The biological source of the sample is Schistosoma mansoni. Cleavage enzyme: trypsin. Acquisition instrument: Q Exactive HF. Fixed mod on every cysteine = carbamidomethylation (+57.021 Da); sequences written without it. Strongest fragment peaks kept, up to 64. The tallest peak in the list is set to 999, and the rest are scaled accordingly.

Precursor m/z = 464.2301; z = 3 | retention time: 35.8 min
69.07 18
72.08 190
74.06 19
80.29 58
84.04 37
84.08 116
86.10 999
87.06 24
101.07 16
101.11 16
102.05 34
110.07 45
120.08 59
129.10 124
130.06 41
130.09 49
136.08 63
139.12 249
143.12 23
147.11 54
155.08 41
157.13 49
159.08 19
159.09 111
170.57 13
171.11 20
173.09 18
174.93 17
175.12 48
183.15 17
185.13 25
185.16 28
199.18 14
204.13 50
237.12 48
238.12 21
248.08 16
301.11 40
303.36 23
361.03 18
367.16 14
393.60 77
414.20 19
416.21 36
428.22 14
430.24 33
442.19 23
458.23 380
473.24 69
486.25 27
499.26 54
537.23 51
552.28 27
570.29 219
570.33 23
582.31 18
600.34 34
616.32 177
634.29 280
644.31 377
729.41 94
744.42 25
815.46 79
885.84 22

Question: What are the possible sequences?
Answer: RATEWLPGM[Oxidation]EGK
Estimated confidence: 99%

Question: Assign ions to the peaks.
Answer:
147.11	y_1
74.06	y_1++
204.13	y_2
537.23	y_5
634.29	y_6
458.23	b_4
644.31	b_5
129.10	y_1-H2O
130.09	y_1-NH3
416.21	y_4-CH4SO
473.24	y_5-CH4SO
570.29	y_6-CH4SO
430.24	a_4
616.32	a_5
155.08	internal PG
173.09	internal AT
84.04	imm. E-H2O
84.08	imm. K-NH3
86.10	imm. L/I
101.11	imm. K
102.05	imm. E
159.09	imm. W